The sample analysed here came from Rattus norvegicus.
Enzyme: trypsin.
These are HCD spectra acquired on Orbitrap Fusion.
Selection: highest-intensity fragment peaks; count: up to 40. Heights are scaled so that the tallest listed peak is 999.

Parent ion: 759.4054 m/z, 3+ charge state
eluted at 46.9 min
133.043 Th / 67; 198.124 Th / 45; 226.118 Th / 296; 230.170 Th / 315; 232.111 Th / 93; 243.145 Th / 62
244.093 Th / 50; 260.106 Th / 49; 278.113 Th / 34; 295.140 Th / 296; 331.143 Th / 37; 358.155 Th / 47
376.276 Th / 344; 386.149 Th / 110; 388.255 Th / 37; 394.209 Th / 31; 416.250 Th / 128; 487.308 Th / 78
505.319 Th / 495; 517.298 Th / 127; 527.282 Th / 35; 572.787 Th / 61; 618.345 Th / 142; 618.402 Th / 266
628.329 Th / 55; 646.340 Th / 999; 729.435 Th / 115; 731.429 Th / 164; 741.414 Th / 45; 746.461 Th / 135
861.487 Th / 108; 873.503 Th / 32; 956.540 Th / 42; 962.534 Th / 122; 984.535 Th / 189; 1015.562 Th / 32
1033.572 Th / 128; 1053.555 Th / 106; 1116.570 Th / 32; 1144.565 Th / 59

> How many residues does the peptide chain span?
Peptide length = 15 residues.

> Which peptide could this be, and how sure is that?
[TMT6plex]-WTELPQC[Carbamidomethyl]VATDQLEK[TMT6plex]
Assignment confidence: very strong, 99%

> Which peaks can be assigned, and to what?
y1 376.276
y2 505.319
y3 618.402
y4 746.461
y5 861.487
y6 962.534
y7 1033.572
b1 416.250
b2 517.298
b3 646.340
b6 984.535
b7 1144.565
y2-H2O 487.308
y4-NH3 729.435
y7-H2O 1015.562
b3-H2O 628.329
b4-H2O 741.414
a1 388.255
a3 618.345
a6 956.540
a7 1116.570
PQ-CO internal 198.124
PQ internal 226.118
C[Carbamidomethyl]V-CO internal 232.111
DQ internal 244.093
C[Carbamidomethyl]V internal 260.106
C[Carbamidomethyl]VA internal 331.143
PQC[Carbamidomethyl] internal 386.149
immonium C(cam) 133.043
whole tag 230.170

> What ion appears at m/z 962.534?
Peak at m/z 962.534, assigned y6: the last 6 residues (TDQLEK), charge 1+.